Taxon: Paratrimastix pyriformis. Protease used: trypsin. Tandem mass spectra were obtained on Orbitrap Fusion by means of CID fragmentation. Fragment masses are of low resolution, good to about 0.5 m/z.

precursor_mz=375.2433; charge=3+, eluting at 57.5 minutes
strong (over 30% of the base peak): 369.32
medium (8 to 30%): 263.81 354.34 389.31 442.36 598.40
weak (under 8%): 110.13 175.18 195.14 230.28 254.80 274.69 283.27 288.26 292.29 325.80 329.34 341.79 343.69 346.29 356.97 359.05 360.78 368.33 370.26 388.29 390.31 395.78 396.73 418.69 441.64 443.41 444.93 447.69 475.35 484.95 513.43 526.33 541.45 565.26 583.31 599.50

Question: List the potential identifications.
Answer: [+229.1629]-VLVGHTLR - 0.99

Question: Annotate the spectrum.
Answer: 110.13 is imm. H | 175.18 is y1 | 254.80 is y4-H2O^2+ | 263.81 is y4^2+ | 283.27 is y5-H2O^2+ | 288.26 is y2 | 292.29 is y5^2+ | 329.34 is b1 | 368.33 is b5^2+ | 369.32 is prec-H2O^3+ | 389.31 is y3 | 390.31 is y3 iso1 | 442.36 is b2 | 443.41 is b2 iso1 | 475.35 is b7^2+ | 513.43 is a3 | 526.33 is y4 | 541.45 is b3 | 583.31 is y5 | 598.40 is b4 | 599.50 is b4 iso1

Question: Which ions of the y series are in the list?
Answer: y1, y2, y3, y4 and y5.

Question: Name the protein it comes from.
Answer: RNA exonuclease 4 (PAPYR_84, A0ABQ8UWB7), residues 1142 to 1149.

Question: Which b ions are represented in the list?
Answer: b1, b2, b3, b4, b5 and b7.